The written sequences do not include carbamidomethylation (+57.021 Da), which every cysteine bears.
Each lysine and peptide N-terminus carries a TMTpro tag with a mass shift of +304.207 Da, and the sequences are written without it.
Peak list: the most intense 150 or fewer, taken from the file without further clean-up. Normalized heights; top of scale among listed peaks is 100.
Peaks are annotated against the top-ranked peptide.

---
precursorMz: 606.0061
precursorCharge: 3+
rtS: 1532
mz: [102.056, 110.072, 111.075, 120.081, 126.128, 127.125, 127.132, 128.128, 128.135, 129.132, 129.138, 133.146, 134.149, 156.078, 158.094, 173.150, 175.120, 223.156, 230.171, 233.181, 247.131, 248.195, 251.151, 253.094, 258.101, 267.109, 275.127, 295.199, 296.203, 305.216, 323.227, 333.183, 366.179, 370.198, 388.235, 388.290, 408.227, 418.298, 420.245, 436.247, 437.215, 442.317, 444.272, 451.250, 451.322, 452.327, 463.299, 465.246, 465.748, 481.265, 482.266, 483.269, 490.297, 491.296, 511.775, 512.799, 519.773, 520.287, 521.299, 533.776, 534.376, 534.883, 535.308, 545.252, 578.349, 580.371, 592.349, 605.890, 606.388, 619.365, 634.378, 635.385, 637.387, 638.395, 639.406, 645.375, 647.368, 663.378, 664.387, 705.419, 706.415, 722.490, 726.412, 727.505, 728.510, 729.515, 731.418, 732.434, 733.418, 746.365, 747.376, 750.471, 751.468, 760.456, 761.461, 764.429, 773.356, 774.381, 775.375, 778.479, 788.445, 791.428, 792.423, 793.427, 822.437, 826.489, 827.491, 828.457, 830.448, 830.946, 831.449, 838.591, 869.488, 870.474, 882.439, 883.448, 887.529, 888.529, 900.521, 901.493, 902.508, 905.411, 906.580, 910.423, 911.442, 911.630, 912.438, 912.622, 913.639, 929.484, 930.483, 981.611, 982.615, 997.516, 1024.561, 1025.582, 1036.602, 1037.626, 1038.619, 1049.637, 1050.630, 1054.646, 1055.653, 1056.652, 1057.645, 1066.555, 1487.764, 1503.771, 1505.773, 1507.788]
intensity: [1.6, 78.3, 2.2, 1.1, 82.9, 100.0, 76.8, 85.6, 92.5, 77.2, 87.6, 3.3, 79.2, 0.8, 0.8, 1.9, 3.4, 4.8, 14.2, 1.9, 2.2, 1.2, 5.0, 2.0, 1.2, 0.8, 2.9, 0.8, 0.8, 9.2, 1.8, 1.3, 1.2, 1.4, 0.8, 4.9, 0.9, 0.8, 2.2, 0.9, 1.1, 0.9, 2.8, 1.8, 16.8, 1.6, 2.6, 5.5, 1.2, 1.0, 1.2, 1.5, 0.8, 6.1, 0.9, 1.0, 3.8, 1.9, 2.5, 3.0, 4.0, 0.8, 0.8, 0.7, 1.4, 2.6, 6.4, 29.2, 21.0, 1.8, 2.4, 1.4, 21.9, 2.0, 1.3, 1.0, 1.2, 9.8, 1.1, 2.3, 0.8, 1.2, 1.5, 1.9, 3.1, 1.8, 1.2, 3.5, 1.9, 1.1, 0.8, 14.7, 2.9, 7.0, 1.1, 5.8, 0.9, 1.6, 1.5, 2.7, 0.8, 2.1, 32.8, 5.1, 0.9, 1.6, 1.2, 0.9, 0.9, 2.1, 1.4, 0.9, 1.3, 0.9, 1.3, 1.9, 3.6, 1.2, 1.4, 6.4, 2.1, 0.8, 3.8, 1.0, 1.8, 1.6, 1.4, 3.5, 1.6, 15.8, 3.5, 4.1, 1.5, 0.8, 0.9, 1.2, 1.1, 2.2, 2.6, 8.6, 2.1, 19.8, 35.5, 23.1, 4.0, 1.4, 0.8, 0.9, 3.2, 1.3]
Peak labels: 451.32 is y1 +K; 580.37 is y2 +E; 637.39 is y3 +G; 750.47 is y4 +L; 887.53 is y5 +H; 444.27 is y5(2+); 512.80 is y6(2+) +H; 491.30 is b1 +W; 592.35 is b2 +T; 663.38 is b3 +A; 792.42 is b4 +E; 929.48 is b5 +H; 465.25 is b5(2+); 533.78 is b6(2+) +H; 645.38 is b3-18; 463.30 is a1; 764.43 is a4; 901.49 is a5; 223.16 is internal HL-28; 247.13 is internal HH-28; 251.15 is internal HL; 267.11 is internal EH; 275.13 is internal HH; 437.22 is internal HLGE; 102.06 is Imm-E; 110.07 is Imm-H; 305.22 is whole tag; 126.13 is reporter; 127.13 is reporter; 127.13 is reporter; 128.13 is reporter; 128.14 is reporter; 129.13 is reporter; 129.14 is reporter; 133.15 is reporter; 134.15 is reporter; 111.08 is Imm-H 13C; 452.33 is y1 13C; 465.75 is b5(2+) 13C; 638.40 is y3 13C; 664.39 is b3 13C; 751.47 is y4 13C; 793.43 is b4 13C; 888.53 is y5 13C; 930.48 is b5 13C
Peptide: WTAEHHLGEK
Est. probability: 99%
Formula: C70[13C]14H128N18[15N]4O22
Mass error: +2.2 ppm
Bond coverage: 9 of 9
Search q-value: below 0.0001
Source protein: Coronin-2A (Coro2a, Q8C0P5)
Organism: Mus musculus
Order not shown by the fragments: none

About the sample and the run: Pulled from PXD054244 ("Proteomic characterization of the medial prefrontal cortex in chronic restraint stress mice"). organism=Mus musculus. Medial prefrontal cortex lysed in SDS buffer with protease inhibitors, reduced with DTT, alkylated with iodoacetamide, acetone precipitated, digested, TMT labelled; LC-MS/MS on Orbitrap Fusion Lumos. Recorded for this sample: material: medial prefrontal cortex. Cleavage enzyme: trypsin. Instrument | Orbitrap Fusion Lumos.